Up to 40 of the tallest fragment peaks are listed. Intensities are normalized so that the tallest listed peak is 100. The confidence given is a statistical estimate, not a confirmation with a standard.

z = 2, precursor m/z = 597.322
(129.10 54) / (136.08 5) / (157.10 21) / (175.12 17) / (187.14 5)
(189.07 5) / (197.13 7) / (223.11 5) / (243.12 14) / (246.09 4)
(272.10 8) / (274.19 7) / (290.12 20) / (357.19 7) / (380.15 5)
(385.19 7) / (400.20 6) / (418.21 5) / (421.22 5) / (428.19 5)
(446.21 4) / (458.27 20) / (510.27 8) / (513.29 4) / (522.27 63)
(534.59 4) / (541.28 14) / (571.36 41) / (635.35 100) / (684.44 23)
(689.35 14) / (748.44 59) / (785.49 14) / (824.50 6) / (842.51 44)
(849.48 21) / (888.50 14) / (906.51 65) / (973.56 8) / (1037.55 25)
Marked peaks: 129.10 is a2; 157.10 is b2; 175.12 is y1; 189.07 is internal MG; 272.10 is internal MGT-H2O; 274.19 is y2; 290.12 is internal MGT; 418.21 is a5; 421.22 is y3; 428.19 is b5-H2O; 446.21 is b5; 458.27 is y4-CH4SO; 510.27 is y9-H2O²⁺; 522.27 is y4; 541.28 is b6-H2O; 571.36 is y5-CH4SO; 635.35 is y5; 684.44 is y6-CH4SO; 748.44 is y6; 785.49 is y7-CH4SO; 842.51 is y8-CH4SO; 849.48 is y7; 888.50 is y8-H2O; 906.51 is y8; 1037.55 is y9
Peptide call: GVMGTILTM(+15.99)VR
Assignment confidence: 0.99
Elemental formula: C50H92N14O15S2
Calculated mass: 1192.6308 Da
Explained intensity: 87%
Bond coverage: 9 of 10
Protein match: Dicarboxylate carrier SLC25A8 (UCP2, P55851)
Measured neutral mass: 1192.629 Da
Residues the ladder does not order: G1-V2

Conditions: Material from Homo sapiens was analysed. Enzyme used for proteolysis: trypsin. The fragmentation method was HCD.